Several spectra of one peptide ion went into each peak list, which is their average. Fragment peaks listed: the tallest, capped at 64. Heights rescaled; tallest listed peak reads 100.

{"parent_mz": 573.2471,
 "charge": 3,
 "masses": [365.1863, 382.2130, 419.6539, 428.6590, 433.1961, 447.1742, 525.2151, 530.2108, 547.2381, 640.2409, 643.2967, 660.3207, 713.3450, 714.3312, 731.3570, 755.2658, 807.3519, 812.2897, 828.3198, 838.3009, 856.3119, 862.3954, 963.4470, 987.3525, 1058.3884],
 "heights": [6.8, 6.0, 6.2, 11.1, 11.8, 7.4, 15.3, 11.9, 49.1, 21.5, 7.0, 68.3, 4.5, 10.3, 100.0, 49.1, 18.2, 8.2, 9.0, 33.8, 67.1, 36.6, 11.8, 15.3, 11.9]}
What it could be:
  HIGGC(+57.02)DDTMALNNDGK | very strong
PTMs: carbamidomethylation on C5
Monoisotopic mass: 1716.7196 Da
Share of listed intensity explained: 93%
Bonds covered: 9 of 15
Peak identities: 433.1961 -> y(4)+; 547.2381 -> y(5)+; 660.3207 -> y(6)+; 731.3570 -> y(7)+; 862.3954 -> y(8)+; 963.4470 -> y(9)+; 365.1863 -> b(4)+; 525.2151 -> b(5)+; 640.2409 -> b(6)+; 755.2658 -> b(7)+; 856.3119 -> b(8)+; 428.6590 -> b(8)++; 987.3525 -> b(9)+; 1058.3884 -> b(10)+; 530.2108 -> y(5)-NH3+; 643.2967 -> y(6)-NH3+; 713.3450 -> y(7)-H2O+; 714.3312 -> y(7)-NH3+; 838.3009 -> b(8)-H2O+; 419.6539 -> b(8)-H2O++; 828.3198 -> a(8)+

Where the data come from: Sample organism: Zea mays. Peptides were fragmented with CID.